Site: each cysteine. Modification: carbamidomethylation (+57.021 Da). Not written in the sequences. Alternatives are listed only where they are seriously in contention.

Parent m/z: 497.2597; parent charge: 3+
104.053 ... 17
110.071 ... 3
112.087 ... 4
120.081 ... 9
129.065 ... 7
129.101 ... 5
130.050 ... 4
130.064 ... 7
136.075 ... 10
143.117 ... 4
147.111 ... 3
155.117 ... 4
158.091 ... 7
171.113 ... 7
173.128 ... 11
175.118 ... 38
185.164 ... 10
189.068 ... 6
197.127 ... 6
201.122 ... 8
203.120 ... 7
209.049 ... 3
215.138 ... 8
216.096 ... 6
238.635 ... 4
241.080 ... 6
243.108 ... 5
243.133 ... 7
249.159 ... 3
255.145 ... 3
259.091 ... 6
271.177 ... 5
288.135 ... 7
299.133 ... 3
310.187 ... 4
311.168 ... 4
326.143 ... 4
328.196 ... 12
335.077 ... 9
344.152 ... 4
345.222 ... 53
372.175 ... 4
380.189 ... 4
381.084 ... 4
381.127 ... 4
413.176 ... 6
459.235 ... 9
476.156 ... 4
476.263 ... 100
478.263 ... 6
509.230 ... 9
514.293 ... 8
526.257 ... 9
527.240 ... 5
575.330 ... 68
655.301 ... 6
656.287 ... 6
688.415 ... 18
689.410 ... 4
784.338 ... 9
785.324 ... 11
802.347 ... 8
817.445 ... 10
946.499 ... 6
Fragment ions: 104.053 (imm. M), 112.087 (imm. R-NH3), 129.065 (b2), 143.117 (int. GL-CO), 158.091 (y1-NH3), 171.113 (int. GL), 173.128 (int. SL-CO), 175.118 (y1), 189.068 (int. MG), 201.122 (int. SL), 215.138 (int. LE-CO), 216.096 (int. NT), 238.635 (y4++), 241.080 (int. EE-H2O), 243.108 (b3), 243.133 (int. LE), 259.091 (int. EE), 271.177 (y2-NH3), 288.135 (int. VMG), 326.143 (b4-H2O), 328.196 (y3-NH3), 344.152 (b4), 345.222 (y3), 372.175 (int. LEE), 413.176 (b5-H2O), 459.235 (y4-NH3), 476.263 (y4), 526.257 (b6-H2O), 527.240 (b6-NH3), 575.330 (y5), 655.301 (b7-H2O), 656.287 (b7-NH3), 688.415 (y6), 784.338 (b8-H2O), 785.324 (b8-NH3), 802.347 (b8), 946.499 (y8)
Call: AGNTSLEEIVMGLR
Confidence: high
Chemical formula: C62H108N18O22S
Mass error: -2.3 ppm
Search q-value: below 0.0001
Measured neutral mass: 1488.757 Da

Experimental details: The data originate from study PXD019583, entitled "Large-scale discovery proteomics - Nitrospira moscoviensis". Derived from Nitrospira moscoviensis. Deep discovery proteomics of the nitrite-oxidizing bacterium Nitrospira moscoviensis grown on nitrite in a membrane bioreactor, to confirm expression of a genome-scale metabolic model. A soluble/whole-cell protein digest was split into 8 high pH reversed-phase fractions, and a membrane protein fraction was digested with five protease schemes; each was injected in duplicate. Recorded for this sample: run type: fraction series; strain: M-1; genome: NZ_CP011801.1; material: cells; medium: NOB mineral salts medium with nitrite; setting: membrane bioreactor, steady state; extract: soluble protein fraction, high pH reversed-phase fractionated; fraction: high pH fraction 6. Digestion enzyme: trypsin. Mass spectrometer used: Q Exactive.